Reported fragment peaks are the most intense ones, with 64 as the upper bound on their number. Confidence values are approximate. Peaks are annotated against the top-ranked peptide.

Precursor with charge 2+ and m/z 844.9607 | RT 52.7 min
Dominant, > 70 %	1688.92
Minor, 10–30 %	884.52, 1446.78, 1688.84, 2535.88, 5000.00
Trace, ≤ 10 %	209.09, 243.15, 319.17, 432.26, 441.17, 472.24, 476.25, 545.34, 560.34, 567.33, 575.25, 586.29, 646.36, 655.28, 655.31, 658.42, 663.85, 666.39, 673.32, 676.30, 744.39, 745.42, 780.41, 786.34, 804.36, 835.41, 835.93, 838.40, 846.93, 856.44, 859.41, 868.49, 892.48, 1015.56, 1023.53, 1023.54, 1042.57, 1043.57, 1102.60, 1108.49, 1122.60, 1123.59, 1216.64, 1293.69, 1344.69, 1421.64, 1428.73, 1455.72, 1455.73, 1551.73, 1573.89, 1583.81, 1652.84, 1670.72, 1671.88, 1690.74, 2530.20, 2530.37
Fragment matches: parent 1688.92, y(14) 1446.78, y(10) 1023.53, b(6) 666.39, y(9) 892.48, y(7) 646.36, y(8) 745.42, b(5) 567.33, y(5) 476.25, y(11) iso1 1123.59, b(9) 1043.57, b(7)-NH3 780.41, y(11) 1122.60, b(2) 243.15
Leading candidate: NKPNIVMFVGLQGSGK
Conf.: 0.90
Mods: none; Elemental formula: C75H125N21O21S; Calculated monoisotopic mass: 1687.9080 Da; Error: -0.7 ppm; Backbone bonds with an ion: 7 of 15; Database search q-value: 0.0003
Likely also present: TLEQNSMPQVSNVLK [z=2] - b(4) 472.24, y(5) 560.34, b(5) 586.29, b(6) 673.32, b(7) 804.36, y(8) 884.52, y(9) 1015.56, y(10) 1102.60, y(11) 1216.64, y(12) 1344.69

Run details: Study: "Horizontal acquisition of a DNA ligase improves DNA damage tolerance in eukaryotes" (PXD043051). Species: Adineta vaga. Proteins were cut into peptides with trypsin. What were the spectra measured on? timsTOF Pro.